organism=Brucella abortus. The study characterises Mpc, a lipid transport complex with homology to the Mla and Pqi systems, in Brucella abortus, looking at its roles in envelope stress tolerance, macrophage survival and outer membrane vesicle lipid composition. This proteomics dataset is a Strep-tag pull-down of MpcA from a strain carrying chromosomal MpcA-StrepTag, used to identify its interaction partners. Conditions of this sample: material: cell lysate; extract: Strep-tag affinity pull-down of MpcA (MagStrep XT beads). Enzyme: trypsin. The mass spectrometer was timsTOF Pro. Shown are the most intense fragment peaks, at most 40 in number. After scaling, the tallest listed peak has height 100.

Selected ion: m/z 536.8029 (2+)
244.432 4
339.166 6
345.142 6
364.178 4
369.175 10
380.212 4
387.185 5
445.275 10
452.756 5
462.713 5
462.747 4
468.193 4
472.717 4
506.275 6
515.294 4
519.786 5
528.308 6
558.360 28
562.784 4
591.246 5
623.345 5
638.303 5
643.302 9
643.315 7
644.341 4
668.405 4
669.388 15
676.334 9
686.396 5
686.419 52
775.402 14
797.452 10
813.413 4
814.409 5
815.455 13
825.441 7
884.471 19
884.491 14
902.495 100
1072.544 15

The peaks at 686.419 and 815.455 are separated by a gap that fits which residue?
The separation is 129.036, consistent with glutamate (E) at residue mass 129.043.

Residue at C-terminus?
Lysine, symbol K.

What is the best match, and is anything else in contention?
AVSEQINALK, probability 99%

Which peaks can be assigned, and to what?
345.142 → int. SEQ
369.175 → b4-H2O
387.185 → b4
445.275 → y4
558.360 → y5
669.388 → y6-NH3
686.419 → y6
797.452 → y7-H2O
813.413 → b8
815.455 → y7
884.491 → y8-H2O
902.495 → y8

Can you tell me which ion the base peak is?
The peak at m/z 902.495 comes from y8, that is, the last 8 residues (SEQINALK), charge 1+.

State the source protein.
Kinesin (BruAb1_1029, Q57DA5), residues 1327 to 1336.

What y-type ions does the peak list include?
y4, y5, y6, y7 and y8.

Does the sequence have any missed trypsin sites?
The peptide contains none.